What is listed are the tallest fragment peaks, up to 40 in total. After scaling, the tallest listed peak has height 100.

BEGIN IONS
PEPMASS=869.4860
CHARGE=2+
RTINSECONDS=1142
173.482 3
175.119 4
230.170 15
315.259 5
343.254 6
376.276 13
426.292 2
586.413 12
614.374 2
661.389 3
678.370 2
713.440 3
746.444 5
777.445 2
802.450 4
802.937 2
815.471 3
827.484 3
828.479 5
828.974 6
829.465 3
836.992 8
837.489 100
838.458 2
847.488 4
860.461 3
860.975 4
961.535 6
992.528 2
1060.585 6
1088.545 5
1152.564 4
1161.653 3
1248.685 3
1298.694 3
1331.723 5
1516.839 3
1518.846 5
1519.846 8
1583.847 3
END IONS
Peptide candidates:
1. [TMT6plex]-LM[Oxidation]STVNTC[Carbamidomethyl]PIK[TMT6plex] 99%
Modifications: a TMT 6/10/11-plex tag on the N-terminus, oxidation on M2, carbamidomethylation on C8 and a TMT 6/10/11-plex tag on K11
Matched intensity: 73%
From protein: Uncharacterized protein (CHLRE_11g467725v5, A8JEF5)
Location: 271-281
Precursor neutral mass: 1736.957 Da
Residues the ladder does not order: P9-I10
Fragment ions:
| m/z | ion |
|---|---|
| 230.170 | whole tag |
| 315.259 | a1+ |
| 343.254 | b1+ |
| 376.276 | y1+ |
| 426.292 | b2-CH4SO+ |
| 586.413 | y3+ |
| 614.374 | b4-CH4SO+ |
| 678.370 | b4+ |
| 713.440 | b5-CH4SO+ |
| 746.444 | y4+ |
| 777.445 | b5+ |
| 827.484 | b6-CH4SO+ |
| 837.489 | precursor-CH4SO++ |
| 847.488 | y5+ |
| 860.975 | precursor-NH3++ |
| 961.535 | y6+ |
| 992.528 | b7+ |
| 1152.564 | b8+ |
| 1161.653 | y8+ |
| 1248.685 | y9+ |
| 1298.694 | b10-CH4SO+ |
| 1331.723 | y10-CH4SO+ |

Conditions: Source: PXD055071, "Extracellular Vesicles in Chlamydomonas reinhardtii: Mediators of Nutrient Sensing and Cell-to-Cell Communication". The sample was taken from Chlamydomonas reinhardtii. The proteins underwent trypsin digestion. Acquired on Orbitrap Fusion with HCD.